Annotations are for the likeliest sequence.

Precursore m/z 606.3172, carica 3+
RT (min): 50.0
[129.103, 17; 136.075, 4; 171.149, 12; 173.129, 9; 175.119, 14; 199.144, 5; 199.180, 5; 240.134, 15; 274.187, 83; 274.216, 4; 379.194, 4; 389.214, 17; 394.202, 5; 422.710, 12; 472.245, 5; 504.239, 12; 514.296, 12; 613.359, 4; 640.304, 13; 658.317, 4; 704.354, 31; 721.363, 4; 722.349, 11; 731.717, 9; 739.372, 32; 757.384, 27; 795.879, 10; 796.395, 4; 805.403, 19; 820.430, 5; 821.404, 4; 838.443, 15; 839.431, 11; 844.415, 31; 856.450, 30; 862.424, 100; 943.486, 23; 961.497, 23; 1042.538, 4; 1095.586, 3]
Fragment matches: int VV-CO 171.149, y1 175.119, int VV 199.144, y2 274.187, b6++ 379.194, y3 389.214, y7-H2O++ 394.202, y8-H2O++ 422.710, y9-H2O++ 472.245, y4 504.239, int K[+114.0429]TAV 514.296, b5-H2O 640.304, b5 658.317, y6 704.354, b6-H2O 739.372, b6 757.384, y7 805.403, b7-H2O 838.443, b7-NH3 839.431, y8-H2O 844.415, b7 856.450, y8 862.424, y9-H2O 943.486, y9 961.497, y10-H2O 1042.538, b10-H2O 1095.586
Shortlist: {"ENK[+114.0429]TAVVVGTVTDDVR": "very high, 99%"}
Modified residues: a diglycine remnant of ubiquitin on K3; Precursor error: -1.6 ppm; Intensity explained: 84%; Cleavages seen: 10 of 15; Source protein: Large ribosomal subunit protein eL18 (Rpl18, P35980); Location: 76-91; Measured neutral mass: 1815.930 Da

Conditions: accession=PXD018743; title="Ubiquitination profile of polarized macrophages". Species sampled: Mus musculus. Sample conditions: material: macrophages; treatment: lipopolysaccharide; extract: K-ε-GG ubiquitin remnant peptide enrichment. The digestion used trypsin. Precursors were fragmented using HCD; instrument: Q Exactive.